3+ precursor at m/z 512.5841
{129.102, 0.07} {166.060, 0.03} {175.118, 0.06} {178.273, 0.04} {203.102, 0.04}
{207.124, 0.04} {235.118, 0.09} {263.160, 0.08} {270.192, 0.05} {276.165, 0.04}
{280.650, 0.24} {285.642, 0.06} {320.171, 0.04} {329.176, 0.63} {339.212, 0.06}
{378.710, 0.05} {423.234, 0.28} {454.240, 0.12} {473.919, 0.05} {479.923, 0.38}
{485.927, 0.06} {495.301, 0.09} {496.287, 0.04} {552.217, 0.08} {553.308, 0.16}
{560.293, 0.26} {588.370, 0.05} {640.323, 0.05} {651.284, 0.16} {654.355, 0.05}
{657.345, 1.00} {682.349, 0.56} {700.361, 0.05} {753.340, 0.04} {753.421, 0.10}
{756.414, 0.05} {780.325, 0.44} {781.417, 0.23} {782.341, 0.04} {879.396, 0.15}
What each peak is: 175.12 (y1), 276.17 (y2), 423.23 (y3), 560.29 (y4), 280.65 (y4^2+), 657.35 (y5), 329.18 (y5^2+), 756.41 (y6), 378.71 (y6^2+), 270.19 (b2), 552.22 (b4), 651.28 (b5), 780.33 (b6), 879.40 (b7), 640.32 (y5-17), 320.17 (y5-18^2+), 339.21 (b3-98), 454.24 (b4-98), 553.31 (b5-98), 682.35 (b6-98), 781.42 (b7-98), 479.92 (precursor-98^3+), 207.12 (int(PH-28)), 235.12 (int(PH))
Best hit: RIS(ph)DVEVPHFTR, probability 99%
Chemical formula: C64H103N20O22P; Intensity explained: 86%; Neutral mass: 1534.730 Da; Residues the ladder does not order: R1-I2, S3-D4

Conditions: The study covers Saccharomyces cerevisiae and Homo sapiens. MS/MS acquired on Orbitrap Fusion Lumos.